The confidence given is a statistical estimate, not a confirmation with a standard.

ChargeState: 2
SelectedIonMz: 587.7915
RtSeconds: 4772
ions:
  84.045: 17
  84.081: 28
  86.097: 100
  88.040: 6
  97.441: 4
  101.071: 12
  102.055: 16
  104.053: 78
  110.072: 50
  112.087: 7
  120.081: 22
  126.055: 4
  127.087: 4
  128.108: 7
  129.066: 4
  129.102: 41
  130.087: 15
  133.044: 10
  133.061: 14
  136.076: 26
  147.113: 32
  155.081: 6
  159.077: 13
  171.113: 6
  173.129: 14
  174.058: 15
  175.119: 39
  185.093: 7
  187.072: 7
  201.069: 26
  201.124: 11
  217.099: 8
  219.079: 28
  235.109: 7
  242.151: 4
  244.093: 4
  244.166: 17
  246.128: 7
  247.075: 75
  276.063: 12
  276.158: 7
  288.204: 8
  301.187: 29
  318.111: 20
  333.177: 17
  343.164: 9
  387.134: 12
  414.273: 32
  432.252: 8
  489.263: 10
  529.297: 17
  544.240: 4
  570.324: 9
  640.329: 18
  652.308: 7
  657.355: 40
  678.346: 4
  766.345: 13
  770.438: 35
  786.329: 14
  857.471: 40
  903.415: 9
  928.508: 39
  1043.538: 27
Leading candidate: MDASIQDLGPK - 99%
Calculated mass: 1173.5700 Da
Matched intensity: 67%
Cleavages seen: 10 of 10
Organism: Mus musculus
Neutral mass: 1173.568 Da
Fragment annotation:
86.10,imm. L/I
104.05,imm. M
247.08,b2
129.10,y1-H2O
657.36,y6
857.47,y8
928.51,y9
770.44,y7
147.11,y1
414.27,y4
301.19,y3
84.08,imm. K-NH3
219.08,a2
1043.54,y10
318.11,b3
640.33,y6-NH3
529.30,y5
244.17,y2
84.05,imm. Q-NH3
130.09,y1-NH3
173.13,SI-CO internal
159.08,AS internal
387.13,b4-H2O
101.07,imm. Q
201.12,SI internal
187.07,DA internal
88.04,imm. D
171.11,LG internal
155.08,GP internal
244.09,QD internal
242.15,IQ internal
127.09,GP-CO internal

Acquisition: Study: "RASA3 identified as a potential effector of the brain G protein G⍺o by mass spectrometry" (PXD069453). Organism(s): Mus musculus. Sample conditions: material: whole brain lysate immunoprecipitate; treatment: anti-Gαo IP, GTPγS; dose: 100 µM nucleotide; extract: gel plug in-gel tryptic digest. Digestion protease: trypsin. For these measurements the instrument was Q Exactive Plus.